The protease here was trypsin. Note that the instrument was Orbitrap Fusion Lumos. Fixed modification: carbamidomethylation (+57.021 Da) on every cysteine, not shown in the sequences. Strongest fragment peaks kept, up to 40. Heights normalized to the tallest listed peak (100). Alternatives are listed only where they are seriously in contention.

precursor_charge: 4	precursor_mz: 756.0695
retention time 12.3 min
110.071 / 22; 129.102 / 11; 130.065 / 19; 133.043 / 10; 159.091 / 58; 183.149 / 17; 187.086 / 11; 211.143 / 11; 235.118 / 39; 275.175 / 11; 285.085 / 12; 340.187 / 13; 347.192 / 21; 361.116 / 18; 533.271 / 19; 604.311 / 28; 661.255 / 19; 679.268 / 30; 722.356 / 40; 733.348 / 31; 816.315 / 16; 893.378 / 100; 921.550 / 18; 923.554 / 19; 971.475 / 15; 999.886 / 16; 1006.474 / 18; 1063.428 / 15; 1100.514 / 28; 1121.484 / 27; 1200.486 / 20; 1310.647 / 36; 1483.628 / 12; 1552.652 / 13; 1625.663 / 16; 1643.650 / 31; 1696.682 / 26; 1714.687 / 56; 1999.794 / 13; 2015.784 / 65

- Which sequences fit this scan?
  1. HPEAEDPSAEHPWCAWDICEAWAEK, near certain

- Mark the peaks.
  imm H = 110.071 | y1-H2O = 129.102 | imm C(cam) = 133.043 | imm W = 159.091 | b2 = 235.118 | y3 = 347.192 | int(CEA) = 361.116 | y4 = 533.271 | y5 = 604.311 | b6-H2O = 661.255 | b6 = 679.268 | y6 = 733.348 | int(PWCAWD) = 816.315 | y7 = 893.378 | y8 = 1006.474 | b10 = 1063.428 | y9 = 1121.484 | b11 = 1200.486 | b13 = 1483.628 | b14 = 1643.650 | b15-H2O = 1696.682 | b15 = 1714.687 | b17 = 2015.784

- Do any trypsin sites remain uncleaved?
  No, none.

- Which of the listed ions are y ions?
  y3, y4, y5, y6, y7, y8 and y9.

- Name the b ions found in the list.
  b2, b6, b10, b11, b13, b14, b15 and b17.